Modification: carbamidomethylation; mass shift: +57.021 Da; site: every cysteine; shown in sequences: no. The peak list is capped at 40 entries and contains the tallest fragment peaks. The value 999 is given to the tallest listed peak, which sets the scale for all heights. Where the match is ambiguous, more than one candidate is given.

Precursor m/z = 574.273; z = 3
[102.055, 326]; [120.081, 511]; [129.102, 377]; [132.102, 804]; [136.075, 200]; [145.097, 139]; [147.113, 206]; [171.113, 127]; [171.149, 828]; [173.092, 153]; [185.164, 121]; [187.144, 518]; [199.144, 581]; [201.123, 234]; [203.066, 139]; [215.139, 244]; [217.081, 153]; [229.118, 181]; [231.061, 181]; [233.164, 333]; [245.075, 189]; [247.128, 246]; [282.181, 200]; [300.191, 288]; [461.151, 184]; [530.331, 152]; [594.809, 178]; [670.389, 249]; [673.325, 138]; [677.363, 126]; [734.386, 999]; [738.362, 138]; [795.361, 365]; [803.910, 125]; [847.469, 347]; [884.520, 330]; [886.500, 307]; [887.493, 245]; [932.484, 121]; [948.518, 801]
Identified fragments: 102.055 = E immonium | 132.102 = y1 | 203.066 = a2 | 229.118 = y2-H2O | 231.061 = b2 | 247.128 = y2 | 673.325 = b12^2 | 795.361 = b14^2
Suggested sequence: DDSDKLKLDSVEEDL
How sure: 0.90
Elemental formula: C71H117N17O32
Calculated monoisotopic mass: 1719.8051 Da
Intensity explained: 20%
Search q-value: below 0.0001
Likely co-fragmented peptide: VVTLGEIM[+15.9949]LR, 2+, precursor 573.83. Ions: 199.144 = b2 | 300.191 = b3 | 677.363 = y5 | 734.386 = y6 | 847.469 = y7 | 948.518 = y8

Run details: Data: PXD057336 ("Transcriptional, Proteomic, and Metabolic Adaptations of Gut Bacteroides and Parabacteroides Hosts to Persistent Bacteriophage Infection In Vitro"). The protease used was trypsin. MS/MS on Orbitrap Exploris 480, fragmentation by HCD.